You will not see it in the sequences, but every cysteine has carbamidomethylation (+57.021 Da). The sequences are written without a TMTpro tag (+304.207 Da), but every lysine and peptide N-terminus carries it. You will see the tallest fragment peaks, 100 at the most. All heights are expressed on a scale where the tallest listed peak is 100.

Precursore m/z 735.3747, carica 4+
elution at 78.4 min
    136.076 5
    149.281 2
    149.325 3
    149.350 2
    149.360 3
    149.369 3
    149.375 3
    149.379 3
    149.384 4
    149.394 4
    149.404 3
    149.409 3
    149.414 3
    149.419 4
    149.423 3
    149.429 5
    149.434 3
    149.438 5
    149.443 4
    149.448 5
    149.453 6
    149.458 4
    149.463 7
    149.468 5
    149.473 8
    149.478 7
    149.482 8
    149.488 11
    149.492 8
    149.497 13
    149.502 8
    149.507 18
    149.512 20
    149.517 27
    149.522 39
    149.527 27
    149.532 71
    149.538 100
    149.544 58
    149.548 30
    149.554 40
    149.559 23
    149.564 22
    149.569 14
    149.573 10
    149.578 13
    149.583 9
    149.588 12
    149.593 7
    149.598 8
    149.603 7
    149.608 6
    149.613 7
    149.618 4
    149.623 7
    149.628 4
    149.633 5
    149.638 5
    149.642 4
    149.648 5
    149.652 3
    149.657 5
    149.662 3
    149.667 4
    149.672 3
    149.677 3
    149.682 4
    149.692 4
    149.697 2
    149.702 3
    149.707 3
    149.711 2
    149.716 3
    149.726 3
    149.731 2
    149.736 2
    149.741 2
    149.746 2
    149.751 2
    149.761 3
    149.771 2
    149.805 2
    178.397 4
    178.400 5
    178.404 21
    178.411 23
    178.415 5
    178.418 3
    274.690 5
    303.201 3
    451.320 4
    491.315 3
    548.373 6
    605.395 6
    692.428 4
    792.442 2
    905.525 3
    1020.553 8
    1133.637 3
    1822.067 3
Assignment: SVVDSLDIESM(ox)TIEDEYSGPK
Confidence in the match: probable
Modifications: oxidation on M11
Formula: C114[13C]14H206N24[15N]4O47S
Matched intensity: 6%
Bonds covered: 9 of 20
Protein match: Serine/threonine-protein phosphatase 5 (PPP5C, P53041)
Residues: 160-180
Measured neutral mass: 2937.470 Da
Ion assignments:
Imm-Y: 136.076
y2++: 274.690
y3++: 303.201
y1: 451.320
b2: 491.315
y2: 548.373
y3: 605.395
y4: 692.428
b5: 792.442
b6: 905.525
b7: 1020.553
b8: 1133.637

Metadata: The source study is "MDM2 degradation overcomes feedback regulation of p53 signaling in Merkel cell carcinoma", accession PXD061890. The specimen is from Homo sapiens. Proteins were proteolysed with trypsin. MS2 spectra: HCD, acquired on Orbitrap Fusion Lumos.